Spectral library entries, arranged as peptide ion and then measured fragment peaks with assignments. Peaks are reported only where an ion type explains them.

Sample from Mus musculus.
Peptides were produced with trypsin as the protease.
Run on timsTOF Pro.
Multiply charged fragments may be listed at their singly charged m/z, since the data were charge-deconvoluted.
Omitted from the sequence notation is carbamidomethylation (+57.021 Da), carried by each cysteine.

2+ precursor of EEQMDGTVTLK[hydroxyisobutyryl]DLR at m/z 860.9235
387.149:4 = b3, 403.228:4 = y3, 518.189:2 = b4, 615.205:2 = b5-18, 617.362:8 = y4,
633.224:2 = b5, 690.245:1 = b6, 730.444:4 = y5, 773.277:5 = b7-18, 791.294:4 = b7,
831.495:18 = y6, 873.336:2 = b8-17, 890.353:3 = b8, 930.559:7 = y7, 973.385:3 = b9-18,
991.406:2 = b9, 1031.609:3 = y8, 1088.627:7 = y9, 1203.654:2 = y10, 1334.701:2 = y11,
1444.741:5 = y12-18, 1462.760:6 = y12, 1720.837:100 = precursor
Conf.: 90%